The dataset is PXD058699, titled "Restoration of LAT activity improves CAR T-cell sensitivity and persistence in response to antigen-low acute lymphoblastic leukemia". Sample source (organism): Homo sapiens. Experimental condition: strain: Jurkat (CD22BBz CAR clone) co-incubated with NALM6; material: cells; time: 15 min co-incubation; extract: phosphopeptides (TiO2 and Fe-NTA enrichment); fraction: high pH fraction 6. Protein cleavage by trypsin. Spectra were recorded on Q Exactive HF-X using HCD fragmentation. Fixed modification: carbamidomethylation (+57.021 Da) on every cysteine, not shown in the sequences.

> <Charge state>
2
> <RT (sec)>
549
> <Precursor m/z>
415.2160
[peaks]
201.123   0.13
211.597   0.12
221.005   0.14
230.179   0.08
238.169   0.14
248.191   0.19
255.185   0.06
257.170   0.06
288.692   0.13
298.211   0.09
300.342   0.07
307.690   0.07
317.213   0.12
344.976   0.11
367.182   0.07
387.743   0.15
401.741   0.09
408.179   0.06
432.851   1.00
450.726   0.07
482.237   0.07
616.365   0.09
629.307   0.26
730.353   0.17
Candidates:
#1 VTFEDSK[+4.0251] - very high
PTMs: a SILAC label on K7 | Molecular formula: C36H52[2H]4N8O14 | Calculated monoisotopic mass: 828.4167 Da | Mass error: +0.9 ppm | Share of listed intensity explained: 22% | Backbone bonds with an ion: 4 of 6 | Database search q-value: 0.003 | Protein: Melanoma inhibitory activity protein 2 (MIA2, Q96PC5) | Location: 852-858 | Protein's organism: Homo sapiens | Order not shown by the fragments: E4-D5, S6-K7
Labelled peaks:
629.307: y5
730.353: y6
238.169: y2
201.123: b2
482.237: y4